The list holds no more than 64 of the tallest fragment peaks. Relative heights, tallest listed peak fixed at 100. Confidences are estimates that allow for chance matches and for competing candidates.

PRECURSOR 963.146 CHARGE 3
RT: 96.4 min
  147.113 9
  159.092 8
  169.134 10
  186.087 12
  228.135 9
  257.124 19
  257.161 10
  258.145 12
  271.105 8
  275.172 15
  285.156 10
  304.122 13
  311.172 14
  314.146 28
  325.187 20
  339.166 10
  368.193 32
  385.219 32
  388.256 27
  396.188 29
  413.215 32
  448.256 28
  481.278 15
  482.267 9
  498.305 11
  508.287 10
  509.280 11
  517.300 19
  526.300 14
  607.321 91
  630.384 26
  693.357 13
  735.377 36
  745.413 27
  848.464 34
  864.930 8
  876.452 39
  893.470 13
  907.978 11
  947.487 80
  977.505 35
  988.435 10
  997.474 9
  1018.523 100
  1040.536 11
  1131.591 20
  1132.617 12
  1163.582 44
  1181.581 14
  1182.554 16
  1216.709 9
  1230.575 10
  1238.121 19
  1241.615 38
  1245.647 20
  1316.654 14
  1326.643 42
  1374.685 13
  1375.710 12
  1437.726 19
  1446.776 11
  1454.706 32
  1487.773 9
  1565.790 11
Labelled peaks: 147.11 -> y1, 275.17 -> y2, 388.26 -> y3, 517.30 -> y4, 630.38 -> y5, 745.41 -> y6, 876.45 -> y7, 947.49 -> y8, 1018.52 -> y9, 1245.65 -> y11, 1374.69 -> y12, 1487.77 -> y13, 1181.58 -> y20 2+, 1238.12 -> y21 2+, 257.12 -> b3, 314.15 -> b4, 413.22 -> b5, 526.30 -> b6, 257.16 -> y2-H2O, 258.15 -> y2-NH3, 396.19 -> b5-NH3, 508.29 -> b6-H2O, 509.28 -> b6-NH3, 385.22 -> a5, 498.31 -> a6, 186.09 -> int GQ, 228.14 -> int NL, 285.16 -> int QGV
First choice: AGQGVLTEEEEKELENLAAMDLELQK 0.99
PTMs: none
Monoisotopic mass: 2886.4168 Da
Explained intensity: 48%
Bonds covered: 16 of 25
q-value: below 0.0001
Source protein: Secretogranin-1 (CHGB, P23389)
Species: Bos taurus
Measured neutral mass: 2886.416 Da

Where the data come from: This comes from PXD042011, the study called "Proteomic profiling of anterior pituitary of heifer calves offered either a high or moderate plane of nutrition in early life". Organism of origin: Bos taurus. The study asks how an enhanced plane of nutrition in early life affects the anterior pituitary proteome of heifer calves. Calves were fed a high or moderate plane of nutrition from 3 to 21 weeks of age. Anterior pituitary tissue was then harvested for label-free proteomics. Sample conditions: material: anterior pituitary; time: 21 weeks of age. The sample was digested using trypsin. The instrument in this experiment was Q Exactive HF; ions were fragmented by HCD.